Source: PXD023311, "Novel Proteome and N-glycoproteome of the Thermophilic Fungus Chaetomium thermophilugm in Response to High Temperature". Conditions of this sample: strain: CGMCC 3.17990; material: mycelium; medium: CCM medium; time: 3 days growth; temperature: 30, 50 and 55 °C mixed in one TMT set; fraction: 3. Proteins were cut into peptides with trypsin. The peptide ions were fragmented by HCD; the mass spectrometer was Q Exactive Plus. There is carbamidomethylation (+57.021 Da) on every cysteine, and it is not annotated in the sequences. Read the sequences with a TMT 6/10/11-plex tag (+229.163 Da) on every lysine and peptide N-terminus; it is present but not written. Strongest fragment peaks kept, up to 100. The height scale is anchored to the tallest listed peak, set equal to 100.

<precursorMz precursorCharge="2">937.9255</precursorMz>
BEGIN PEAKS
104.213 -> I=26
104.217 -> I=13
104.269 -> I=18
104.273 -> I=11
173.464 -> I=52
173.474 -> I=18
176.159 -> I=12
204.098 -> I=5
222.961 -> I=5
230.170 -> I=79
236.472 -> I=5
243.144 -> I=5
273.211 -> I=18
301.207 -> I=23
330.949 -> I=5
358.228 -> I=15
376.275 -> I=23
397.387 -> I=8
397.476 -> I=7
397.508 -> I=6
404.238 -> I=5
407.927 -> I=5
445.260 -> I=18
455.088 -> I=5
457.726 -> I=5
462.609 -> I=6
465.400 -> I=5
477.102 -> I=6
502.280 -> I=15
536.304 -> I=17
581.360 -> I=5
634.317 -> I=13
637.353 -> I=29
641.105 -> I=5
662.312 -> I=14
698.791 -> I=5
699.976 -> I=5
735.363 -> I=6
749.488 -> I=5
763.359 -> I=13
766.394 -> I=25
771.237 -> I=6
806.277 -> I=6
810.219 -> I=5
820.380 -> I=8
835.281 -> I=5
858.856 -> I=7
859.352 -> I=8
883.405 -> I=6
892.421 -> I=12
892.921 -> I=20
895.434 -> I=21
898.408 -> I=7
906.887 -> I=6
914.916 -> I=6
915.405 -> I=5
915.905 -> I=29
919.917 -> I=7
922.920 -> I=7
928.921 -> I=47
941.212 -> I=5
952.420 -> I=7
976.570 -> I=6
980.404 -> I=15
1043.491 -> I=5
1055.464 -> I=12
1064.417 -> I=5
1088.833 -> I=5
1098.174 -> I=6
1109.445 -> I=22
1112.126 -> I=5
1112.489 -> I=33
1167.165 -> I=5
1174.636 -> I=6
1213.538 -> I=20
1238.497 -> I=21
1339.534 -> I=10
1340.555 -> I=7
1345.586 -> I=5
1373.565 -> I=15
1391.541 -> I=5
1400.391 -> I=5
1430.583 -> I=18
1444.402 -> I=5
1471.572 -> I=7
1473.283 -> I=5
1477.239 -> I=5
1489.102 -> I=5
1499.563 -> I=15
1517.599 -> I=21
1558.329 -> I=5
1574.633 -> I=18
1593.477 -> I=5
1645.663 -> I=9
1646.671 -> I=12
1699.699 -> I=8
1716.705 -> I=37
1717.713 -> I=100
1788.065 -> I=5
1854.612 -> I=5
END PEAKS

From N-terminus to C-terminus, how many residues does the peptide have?
Length: 13 residues.

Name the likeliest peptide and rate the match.
AGSGCTGCEQ[Deamidated]TCK
Confidence in the match: 99%

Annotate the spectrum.
- tag ion, 230.170
- parent-H2O 2+, 928.921
- y7, 1112.489
- y3, 637.353
- y4, 766.394
- y1, 376.275
- b1, 301.207
- b9, 1109.445
- b10, 1238.497
- y11, 1517.599
- y5, 895.434
- y8, 1213.538
- b3, 445.260
- y10, 1430.583
- y12, 1574.633
- a1, 273.211
- y2, 536.304
- b4, 502.280
- y9, 1373.565
- b8, 980.404
- b2, 358.228
- b12, 1499.563
- b5, 662.312
- a5, 634.317
- b6, 763.359
- y6, 1055.464
- b11, 1339.534
- b7, 820.380
- a8, 952.420
- a12, 1471.572
- a6, 735.363